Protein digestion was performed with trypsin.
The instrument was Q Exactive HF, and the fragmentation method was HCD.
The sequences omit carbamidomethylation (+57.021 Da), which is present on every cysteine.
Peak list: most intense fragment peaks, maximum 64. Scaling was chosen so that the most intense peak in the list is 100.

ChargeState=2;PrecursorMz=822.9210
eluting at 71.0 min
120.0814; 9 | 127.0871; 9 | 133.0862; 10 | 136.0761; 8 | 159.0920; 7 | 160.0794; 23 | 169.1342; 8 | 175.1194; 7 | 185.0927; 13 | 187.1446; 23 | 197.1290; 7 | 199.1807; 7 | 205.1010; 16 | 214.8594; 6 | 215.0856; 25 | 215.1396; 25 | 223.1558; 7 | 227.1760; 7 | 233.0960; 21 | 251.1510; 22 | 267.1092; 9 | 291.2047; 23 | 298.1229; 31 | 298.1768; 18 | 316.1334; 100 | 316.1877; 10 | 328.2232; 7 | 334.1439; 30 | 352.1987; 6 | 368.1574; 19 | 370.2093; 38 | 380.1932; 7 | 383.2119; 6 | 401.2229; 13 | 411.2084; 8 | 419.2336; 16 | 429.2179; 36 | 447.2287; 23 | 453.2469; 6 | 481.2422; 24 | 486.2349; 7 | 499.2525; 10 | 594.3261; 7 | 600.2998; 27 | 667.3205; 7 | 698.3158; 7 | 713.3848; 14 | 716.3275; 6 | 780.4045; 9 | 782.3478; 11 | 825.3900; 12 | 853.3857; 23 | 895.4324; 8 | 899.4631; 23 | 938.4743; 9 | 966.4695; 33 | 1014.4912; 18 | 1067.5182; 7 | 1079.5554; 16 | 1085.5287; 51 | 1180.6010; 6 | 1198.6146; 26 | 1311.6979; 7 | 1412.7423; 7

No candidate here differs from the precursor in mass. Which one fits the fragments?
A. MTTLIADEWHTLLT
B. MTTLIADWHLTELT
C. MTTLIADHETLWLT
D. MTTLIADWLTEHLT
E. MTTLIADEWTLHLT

MTTLIADWLTEHLT, candidate D.

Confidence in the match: 99%
Fragment assignments: immonium W = 159.0920, internal-LI-28 = 199.1807, a(2) = 205.1010, b(2)-18 = 215.0856, y(2)-18 = 215.1396, internal-HL-28 = 223.1558, internal-LI = 227.1760, b(2) = 233.0960, internal-HL = 251.1510, internal-EH = 267.1092, internal-TTL-18 = 298.1768, b(3)-18 = 316.1334, internal-TTL = 316.1877, internal-TLI = 328.2232, b(3) = 334.1439, y(3)-18 = 352.1987, internal-TEH = 368.1574, y(3) = 370.2093, internal-EHL = 380.1932, a(4) = 419.2336, b(4)-18 = 429.2179, b(4) = 447.2287, y(4)-18 = 481.2422, internal-IADW = 486.2349, y(4) = 499.2525, y(5) = 600.2998, y(6) = 713.3848, y(7) = 899.4631, y(8) = 1014.4912, y(9)-18 = 1067.5182, y(9) = 1085.5287, y(10)-18 = 1180.6010, y(10) = 1198.6146, y(11) = 1311.6979, y(12) = 1412.7423